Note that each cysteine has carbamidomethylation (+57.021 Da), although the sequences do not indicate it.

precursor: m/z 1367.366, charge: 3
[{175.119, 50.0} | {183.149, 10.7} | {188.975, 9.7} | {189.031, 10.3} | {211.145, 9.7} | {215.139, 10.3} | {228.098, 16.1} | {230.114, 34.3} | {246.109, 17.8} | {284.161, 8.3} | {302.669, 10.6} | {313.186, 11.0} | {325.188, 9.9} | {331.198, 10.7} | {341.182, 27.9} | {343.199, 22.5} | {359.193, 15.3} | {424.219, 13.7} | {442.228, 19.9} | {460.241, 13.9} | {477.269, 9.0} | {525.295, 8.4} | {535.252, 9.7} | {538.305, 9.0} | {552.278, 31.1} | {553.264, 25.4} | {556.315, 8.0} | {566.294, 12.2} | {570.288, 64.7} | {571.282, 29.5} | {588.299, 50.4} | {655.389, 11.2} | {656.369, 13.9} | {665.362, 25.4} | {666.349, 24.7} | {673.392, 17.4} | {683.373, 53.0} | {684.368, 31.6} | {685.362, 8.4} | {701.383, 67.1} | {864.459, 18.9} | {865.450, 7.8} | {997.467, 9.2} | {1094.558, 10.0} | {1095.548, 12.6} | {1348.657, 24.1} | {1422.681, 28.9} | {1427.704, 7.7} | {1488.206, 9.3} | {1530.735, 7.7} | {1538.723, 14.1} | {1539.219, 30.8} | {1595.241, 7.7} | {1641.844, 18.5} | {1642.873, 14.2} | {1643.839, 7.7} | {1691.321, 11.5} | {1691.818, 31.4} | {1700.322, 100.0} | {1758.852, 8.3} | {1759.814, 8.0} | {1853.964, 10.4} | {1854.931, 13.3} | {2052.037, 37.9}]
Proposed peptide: TGSITQIPILTMPNDDITHPTPDLTGYITEGQIYIDR, fairly high, 90%
Mods: none; Molecular formula: C181H287N45O61S; Explained intensity: 68%; Backbone bonds with an ion: 15 of 36; Protein match: Vacuolar proton pump subunit B (LOC100835507, I1GXV6); Position in protein: 323-359; Protein's organism: Brachypodium distachyon; Precursor neutral mass: 4099.076 Da; Stretches of unproven order: T1-S3, P8-L10, P13-H19, P20-D23, L24-T25, G26-I28, T29-E30, G31-I33, Y34-D36
Peak annotations: 175.119 = y1, 183.149 = internal IP-CO, 211.145 = internal IP, 215.139 = internal IT, 228.098 = b3-H2O, 230.114 = internal TQ, 246.109 = b3, 325.188 = internal ITQ-H2O, 331.198 = a4, 341.182 = b4-H2O, 343.199 = internal ITQ, 359.193 = b4, 424.219 = y7-NH3++, 442.228 = b5-H2O, 460.241 = b5, 556.315 = internal PILTM, 566.294 = y4, 570.288 = b6-H2O, 588.299 = b6, 673.392 = a7, 683.373 = b7-H2O, 701.383 = b7, 864.459 = y7, 1094.558 = y9, 1422.681 = y25++, 1427.704 = y12, 1488.206 = y26++, 1538.723 = y27++, 1539.219 = y27++ 13C, 1641.844 = y14, 1691.321 = y30-H2O++, 1691.818 = y30-NH3++, 1700.322 = y30++, 2052.037 = y18

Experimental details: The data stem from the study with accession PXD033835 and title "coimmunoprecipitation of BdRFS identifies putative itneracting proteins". The sample was obtained from Brachypodium distachyon. Digestion enzyme: trypsin. Instrument used: Q Exactive HF. Fragmentation used: HCD.